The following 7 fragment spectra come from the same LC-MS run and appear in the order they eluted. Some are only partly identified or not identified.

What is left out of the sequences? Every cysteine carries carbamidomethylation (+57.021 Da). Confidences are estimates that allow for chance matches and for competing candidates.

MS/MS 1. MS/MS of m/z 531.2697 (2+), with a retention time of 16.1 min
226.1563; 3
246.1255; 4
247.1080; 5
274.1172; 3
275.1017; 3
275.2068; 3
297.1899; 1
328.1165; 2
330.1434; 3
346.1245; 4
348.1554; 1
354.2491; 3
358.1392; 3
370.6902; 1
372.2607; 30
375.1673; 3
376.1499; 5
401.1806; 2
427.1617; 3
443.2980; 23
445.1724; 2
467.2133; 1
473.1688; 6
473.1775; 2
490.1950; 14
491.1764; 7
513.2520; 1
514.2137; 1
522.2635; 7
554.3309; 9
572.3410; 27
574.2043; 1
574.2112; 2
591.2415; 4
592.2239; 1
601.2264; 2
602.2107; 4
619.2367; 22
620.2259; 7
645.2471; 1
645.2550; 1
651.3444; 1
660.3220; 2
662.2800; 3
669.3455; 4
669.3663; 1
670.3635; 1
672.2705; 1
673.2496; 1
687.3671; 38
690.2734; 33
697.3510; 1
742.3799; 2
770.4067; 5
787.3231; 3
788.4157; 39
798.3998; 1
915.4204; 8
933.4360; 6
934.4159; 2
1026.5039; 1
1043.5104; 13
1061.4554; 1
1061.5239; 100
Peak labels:
* 275.2068 = y2
* 372.2607 = y3
* 443.2980 = y4
* 572.3410 = y5
* 687.3671 = y6
* 770.4067 = y7
* 375.1673 = b3
* 490.1950 = b4
* 619.2367 = b5
* 690.2734 = b6
* 787.3231 = b7
* 915.4204 = b8
* 354.2491 = y3-H2O
* 554.3309 = y5-H2O
* 274.1172 = b2-H2O
* 275.1017 = b2-NH3
* 358.1392 = b3-NH3
* 473.1688 = b4-NH3
* 601.2264 = b5-H2O
* 602.2107 = b5-NH3
* 673.2496 = b6-NH3
* 591.2415 = a5
* 662.2800 = a6
* 522.2635 = parent-H2O^2+
* 1061.5239 = parent
* 226.1563 = internal PK
* 247.1080 = internal YT(-18.01)
* 297.1899 = internal APK
* 328.1165 = internal T(-18.01)DE
* 491.1764 = internal YT(-18.01)DE
Plausible peptides:
- QYT(-18.01)DEAPKK (prob. 35%)
- QYTD(-18.01)EAPKK (prob. 5%)
The doubt is over which residue is modified.

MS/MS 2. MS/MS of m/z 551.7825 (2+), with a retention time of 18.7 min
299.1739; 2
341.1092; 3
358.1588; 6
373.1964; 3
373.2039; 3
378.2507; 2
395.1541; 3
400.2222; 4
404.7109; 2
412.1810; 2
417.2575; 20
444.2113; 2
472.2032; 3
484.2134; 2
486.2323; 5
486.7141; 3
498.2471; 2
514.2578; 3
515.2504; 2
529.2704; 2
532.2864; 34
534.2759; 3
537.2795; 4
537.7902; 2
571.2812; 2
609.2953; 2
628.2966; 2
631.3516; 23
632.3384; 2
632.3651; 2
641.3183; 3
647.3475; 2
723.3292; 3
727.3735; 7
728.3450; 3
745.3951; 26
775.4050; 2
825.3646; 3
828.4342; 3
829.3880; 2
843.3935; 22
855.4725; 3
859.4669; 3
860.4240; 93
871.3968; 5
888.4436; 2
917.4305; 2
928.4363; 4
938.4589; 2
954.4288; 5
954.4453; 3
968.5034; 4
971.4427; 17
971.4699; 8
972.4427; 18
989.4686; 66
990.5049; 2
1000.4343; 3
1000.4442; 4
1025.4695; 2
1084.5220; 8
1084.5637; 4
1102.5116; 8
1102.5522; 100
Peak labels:
* 417.2575 = y3
* 532.2864 = y4
* 631.3516 = y5
* 745.3951 = y6
* 373.2039 = y6^2+
* 860.4240 = y7
* 989.4686 = y8
* 358.1588 = b3
* 472.2032 = b4
* 571.2812 = b5
* 928.4363 = b8
* 515.2504 = y4-NH3
* 727.3735 = y6-H2O
* 843.3935 = y7-NH3
* 971.4427 = y8-H2O
* 972.4427 = y8-NH3
* 486.2323 = y8-H2O^2+
* 444.2113 = a4
* 1102.5522 = parent
Plausible peptides:
- IEDNVDKNR (prob. 99%)
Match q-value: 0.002 | Source protein: 3-oxoacyl-[acyl-carrier-protein] synthase 2 (fabF, A0A3M7TJD1) | Termini: one end was not made by the enzyme

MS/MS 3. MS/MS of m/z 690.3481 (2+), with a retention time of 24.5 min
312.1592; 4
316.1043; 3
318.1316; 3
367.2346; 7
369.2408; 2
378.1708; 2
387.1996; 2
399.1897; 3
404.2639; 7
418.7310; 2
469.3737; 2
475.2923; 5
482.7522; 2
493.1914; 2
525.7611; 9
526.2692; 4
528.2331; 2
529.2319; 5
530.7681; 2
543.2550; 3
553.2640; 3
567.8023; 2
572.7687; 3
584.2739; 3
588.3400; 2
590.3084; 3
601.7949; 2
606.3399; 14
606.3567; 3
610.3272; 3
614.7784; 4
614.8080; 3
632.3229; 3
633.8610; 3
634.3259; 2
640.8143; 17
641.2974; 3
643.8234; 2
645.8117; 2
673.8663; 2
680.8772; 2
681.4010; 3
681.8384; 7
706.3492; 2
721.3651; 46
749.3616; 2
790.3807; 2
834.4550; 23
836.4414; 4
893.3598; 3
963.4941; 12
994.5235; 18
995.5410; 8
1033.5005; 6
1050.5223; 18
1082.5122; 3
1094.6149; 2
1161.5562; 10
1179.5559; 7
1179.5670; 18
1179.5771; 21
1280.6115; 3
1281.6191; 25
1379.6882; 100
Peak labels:
* 404.2639 = y3
* 475.2923 = y4
* 606.3399 = y5
* 721.3651 = y6
* 834.4550 = y7
* 963.4941 = y8
* 1050.5223 = y9
* 525.7611 = y9^2+
* 1179.5670 = y10
* 1280.6115 = y11
* 640.8143 = y11^2+
* 1033.5005 = y9-NH3
* 1161.5562 = y10-H2O
* 312.1592 = b3-H2O
* 399.1897 = b4-H2O
* 528.2331 = b5-H2O
* 681.8384 = parent-NH3^2+
* 1379.6882 = parent
* 318.1316 = internal TQ(+0.98)S
Plausible peptides:
- VTQ(+0.98)SEIDMATKR (prob. 99%)
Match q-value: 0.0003 | Source protein: Periplasmic beta-glucosidase (bglX, A0A3M7L6Z4)

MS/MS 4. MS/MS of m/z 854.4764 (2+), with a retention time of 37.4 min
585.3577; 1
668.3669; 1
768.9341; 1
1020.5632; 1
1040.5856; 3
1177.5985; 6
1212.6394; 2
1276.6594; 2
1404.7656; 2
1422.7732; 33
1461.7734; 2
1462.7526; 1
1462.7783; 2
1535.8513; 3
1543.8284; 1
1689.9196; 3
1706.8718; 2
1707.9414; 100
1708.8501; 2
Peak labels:
* 585.3577 = y5
* 1040.5856 = y9
* 1212.6394 = y11
* 1422.7732 = y13
* 1535.8513 = y14
* 668.3669 = b7
* 1462.7526 = b14
* 1404.7656 = y13-H2O
* 1543.8284 = b15-H2O
* 1707.9414 = parent
Plausible peptides:
- ATIPIGDQGRNPIEVK (prob. 90%)
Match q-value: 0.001 | Termini: one end was not made by the enzyme

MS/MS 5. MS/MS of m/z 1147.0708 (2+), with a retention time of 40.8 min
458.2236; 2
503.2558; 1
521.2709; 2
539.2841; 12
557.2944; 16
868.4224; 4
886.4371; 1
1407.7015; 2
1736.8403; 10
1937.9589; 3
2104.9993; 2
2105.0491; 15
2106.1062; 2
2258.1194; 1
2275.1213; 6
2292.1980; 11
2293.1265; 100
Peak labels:
* 1407.7015 = y14
* 1736.8403 = y17
* 2105.0491 = y21
* 458.2236 = b5
* 557.2944 = b6
* 886.4371 = b9
* 539.2841 = b6-H2O
* 868.4224 = b9-H2O
* 2293.1265 = parent
Plausible peptides:
- TSPATVPTMGTSTSTAEQIVQ(+0.98)GK (prob. 25%)
- TSPATVPTMGTSTSTAEQ(+0.98)IVQGK (prob. 25%)
The doubt is over which residue is modified.

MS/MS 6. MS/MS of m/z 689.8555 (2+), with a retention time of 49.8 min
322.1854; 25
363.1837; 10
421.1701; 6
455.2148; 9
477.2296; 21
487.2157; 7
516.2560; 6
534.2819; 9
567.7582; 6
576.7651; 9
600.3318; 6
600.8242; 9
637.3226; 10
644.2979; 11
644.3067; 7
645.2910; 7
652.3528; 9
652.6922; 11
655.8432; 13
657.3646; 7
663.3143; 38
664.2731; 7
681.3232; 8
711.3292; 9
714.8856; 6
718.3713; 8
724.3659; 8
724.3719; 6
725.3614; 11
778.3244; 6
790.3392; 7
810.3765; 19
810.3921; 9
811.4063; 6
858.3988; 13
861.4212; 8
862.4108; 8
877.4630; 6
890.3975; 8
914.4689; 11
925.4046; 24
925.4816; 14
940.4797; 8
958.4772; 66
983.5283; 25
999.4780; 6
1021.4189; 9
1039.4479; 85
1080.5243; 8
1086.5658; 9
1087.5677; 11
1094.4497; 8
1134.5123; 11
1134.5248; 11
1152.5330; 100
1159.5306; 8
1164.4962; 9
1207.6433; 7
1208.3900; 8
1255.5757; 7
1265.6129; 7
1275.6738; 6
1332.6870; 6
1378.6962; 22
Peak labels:
* 363.1837 = y3
* 477.2296 = y4
* 663.3143 = y5
* 810.3765 = y6
* 925.4046 = y7
* 1039.4479 = y8
* 1152.5330 = y9
* 576.7651 = y9^2+
* 1265.6129 = y10
* 645.2910 = y5-H2O
* 1134.5248 = y9-H2O
* 567.7582 = y9-H2O^2+
* 1378.6962 = parent
Plausible peptides:
- LIINDFWNTKN(+0.98) (prob. 95%)
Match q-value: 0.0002

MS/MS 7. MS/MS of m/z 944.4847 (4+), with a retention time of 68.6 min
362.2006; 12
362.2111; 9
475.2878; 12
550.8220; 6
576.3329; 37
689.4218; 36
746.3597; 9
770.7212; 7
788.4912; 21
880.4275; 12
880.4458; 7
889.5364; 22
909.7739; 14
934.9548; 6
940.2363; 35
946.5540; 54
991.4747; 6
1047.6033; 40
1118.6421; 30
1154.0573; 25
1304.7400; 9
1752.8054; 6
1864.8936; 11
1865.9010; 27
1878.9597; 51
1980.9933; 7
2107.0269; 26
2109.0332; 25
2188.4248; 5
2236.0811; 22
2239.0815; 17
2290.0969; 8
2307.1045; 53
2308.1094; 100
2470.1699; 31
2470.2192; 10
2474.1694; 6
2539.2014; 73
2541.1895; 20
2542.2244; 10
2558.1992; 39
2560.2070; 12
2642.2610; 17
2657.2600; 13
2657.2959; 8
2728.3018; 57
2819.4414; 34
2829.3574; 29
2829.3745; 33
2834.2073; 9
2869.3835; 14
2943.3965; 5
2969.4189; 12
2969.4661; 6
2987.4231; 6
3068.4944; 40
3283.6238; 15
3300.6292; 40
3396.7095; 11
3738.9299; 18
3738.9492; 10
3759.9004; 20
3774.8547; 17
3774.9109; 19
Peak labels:
* 362.2006 = y3
* 475.2878 = y4
* 576.3329 = y5
* 689.4218 = y6
* 788.4912 = y7
* 889.5364 = y8
* 946.5540 = y9
* 1047.6033 = y10
* 1118.6421 = y11
* 1304.7400 = y13
* 1752.8054 = b16
* 1865.9010 = b17
* 746.3597 = b20^3+
* 2308.1094 = b21
* 2558.1992 = b23
* 2657.2600 = b24
* 2728.3018 = b25
* 2829.3574 = b26
* 2987.4231 = b28
* 3300.6292 = b31
* 550.8220 = y11-H2O^2+
* 2290.0969 = b21-H2O
* 2541.1895 = b23-NH3
* 2969.4189 = b28-H2O
* 3068.4944 = b29-H2O
* 3283.6238 = b31-NH3
* 3396.7095 = b32-NH3
* 3774.9109 = parent
Plausible peptides:
- KVDENGNPIRNEN(+0.98)GDVILEEAYSVATGTVLTINTK (prob. 30%)
- KVDEN(+0.98)GNPIRNENGDVILEEAYSVATGTVLTINTK (prob. 25%)
- KVDENGNPIRNENGDVILEEAYSVATGTVLTINTK as its M+1 isotope (prob. 10%)
- KVDENGNPIR(+0.98)NENGDVILEEAYSVATGTVLTINTK (prob. 5%)

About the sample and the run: Organism(s): Chryseobacterium nematophagum. The study asks how Rhs toxin complexes (RtnA, RtnB, RtnC) of Chryseobacterium nematophagum are secreted and whether secretion depends on the type IX secretion system. Culture supernatant proteins (secretomes) from wild type and a T9SS mutant were compared by label-free proteomics, three replicates each. The sample: material: culture supernatant (secreted proteins); time: overnight culture; extract: TCA precipitation. Cleaved with trypsin. Spectra were acquired on timsTOF HT.